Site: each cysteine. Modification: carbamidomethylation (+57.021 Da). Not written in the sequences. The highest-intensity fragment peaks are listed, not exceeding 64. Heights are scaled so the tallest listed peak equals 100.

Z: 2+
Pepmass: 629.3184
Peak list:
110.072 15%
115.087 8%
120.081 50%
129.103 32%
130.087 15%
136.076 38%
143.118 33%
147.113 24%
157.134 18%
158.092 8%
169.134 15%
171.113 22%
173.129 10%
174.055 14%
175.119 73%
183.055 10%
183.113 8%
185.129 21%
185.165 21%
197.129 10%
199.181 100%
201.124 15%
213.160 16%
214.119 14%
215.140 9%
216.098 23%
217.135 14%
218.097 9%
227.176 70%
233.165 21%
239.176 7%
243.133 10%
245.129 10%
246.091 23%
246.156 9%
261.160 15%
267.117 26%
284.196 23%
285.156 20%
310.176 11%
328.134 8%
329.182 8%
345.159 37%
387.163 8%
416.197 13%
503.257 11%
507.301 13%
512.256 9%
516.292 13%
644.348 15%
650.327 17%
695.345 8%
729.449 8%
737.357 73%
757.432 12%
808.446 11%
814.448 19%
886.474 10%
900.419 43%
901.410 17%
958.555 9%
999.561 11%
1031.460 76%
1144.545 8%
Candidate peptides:
- LLMYSFVNDR: firm, 99%
Modified residues: none
Cleavages seen: 7 of 9
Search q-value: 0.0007
Observed mass: 1256.622 Da
Order taken from the database: V7-D9
Assigned peaks:
| m/z | ion |
|---|---|
| 175.119 | y1 |
| 503.257 | y4 |
| 650.327 | y5 |
| 737.357 | y6 |
| 900.419 | y7 |
| 1031.460 | y8 |
| 1144.545 | y9 |
| 227.176 | b2 |
| 158.092 | y1-NH3 |
| 387.163 | y3-NH3 |
| 199.181 | a2 |
| 214.119 | int(VN) |
| 217.135 | int(LM-CO) |
| 245.129 | int(LM) |
| 120.081 | Imm-F |
| 136.076 | Imm-Y |

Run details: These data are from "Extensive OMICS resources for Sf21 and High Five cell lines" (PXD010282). The study's record names Spodoptera frugiperda and Trichoplusia ni. Conditions of this sample: strain: Sf21; material: cells; extract: tryptic peptides, high pH reversed-phase prefractionated; method: MaxQuant Andromeda peak list, HCD FTMS. Digestion enzyme: trypsin. Charge deconvolution was applied to those fragments whose charge was readable.